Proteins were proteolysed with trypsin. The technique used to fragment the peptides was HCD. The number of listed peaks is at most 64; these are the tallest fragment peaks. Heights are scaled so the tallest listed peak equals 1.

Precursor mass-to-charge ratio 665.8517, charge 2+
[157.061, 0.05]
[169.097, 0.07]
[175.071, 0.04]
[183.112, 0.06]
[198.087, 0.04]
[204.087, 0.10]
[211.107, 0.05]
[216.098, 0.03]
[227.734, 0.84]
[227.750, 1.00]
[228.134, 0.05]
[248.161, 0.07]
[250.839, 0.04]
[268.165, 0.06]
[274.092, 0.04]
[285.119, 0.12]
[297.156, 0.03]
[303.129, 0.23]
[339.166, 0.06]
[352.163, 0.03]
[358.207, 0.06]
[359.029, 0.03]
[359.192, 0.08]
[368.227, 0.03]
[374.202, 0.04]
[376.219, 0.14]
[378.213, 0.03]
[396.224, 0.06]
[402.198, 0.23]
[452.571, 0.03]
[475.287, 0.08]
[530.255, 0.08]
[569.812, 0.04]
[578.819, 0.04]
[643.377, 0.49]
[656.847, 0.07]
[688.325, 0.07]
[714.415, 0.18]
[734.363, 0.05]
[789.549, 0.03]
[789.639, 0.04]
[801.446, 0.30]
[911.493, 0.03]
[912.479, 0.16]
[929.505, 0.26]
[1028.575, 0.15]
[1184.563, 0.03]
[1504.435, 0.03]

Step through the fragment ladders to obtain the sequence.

The neutral mass is 1329.689 Da for the 2+ precursor at m/z 665.8517.

y series, C-terminal residue first, counted from water plus a proton (19.018):
y2 248.161: +229.143 = maybe K + T; order not shown
y3 376.219: +128.058 = Q
y4 475.287: +99.068 = V
y6 643.377: +168.090 = maybe A + P; order not shown
y7 714.415: +71.038 = A
y8 801.446: +87.031 = S
y9 929.505: +128.059 = Q
y10 1028.575: +99.070 = V
Going from the last y ion to the whole peptide (MH+): 302.12 = a stretch of undetermined residues

Series: b; read from: N-terminus; start: a proton (1.007):
b2 175.071: +174.064 = possibly S + S
b3 303.129: +128.058 = Q
b4 402.198: +99.069 = V
b5 530.255: +128.057 = Q
b7 688.325: +158.070 = maybe A + S, or G + T; order not shown

So far the sequence reads <gap 174.064>QVQSA<gap 168.090>VQ<gap 229.143>, with masses in place of the unread parts.

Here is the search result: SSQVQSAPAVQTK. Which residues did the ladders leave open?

The gap of 174.064 is SS, calculated 174.064.
The gap of 168.090 is PA, calculated 168.090.
The gap of 229.143 is TK, calculated 229.143.
Peptide mass: 1329.689 Da (calculated).

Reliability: secure, 99%
Ion assignments:
mz,ion
643.377,y6+
801.446,y8+
929.505,y9+
402.198,b4+
303.129,b3+
714.415,y7+
912.479,y9-NH3+
1028.575,y10+
376.219,y3+
285.119,b3-H2O+
475.287,y4+
530.255,b5+
359.192,y3-NH3+
688.325,b7+
656.847,parent-H2O++
169.097,int(AP)
248.161,y2+
358.207,y3-H2O+
396.224,int(PAVQ)
268.165,int(PAV)
157.061,b2-H2O+
228.134,int(QV)
175.071,b2+
198.087,int(SQ-H2O)
569.812,y11-H2O++
578.819,y11++
374.202,a4+
216.098,int(SQ)
911.493,y9-H2O+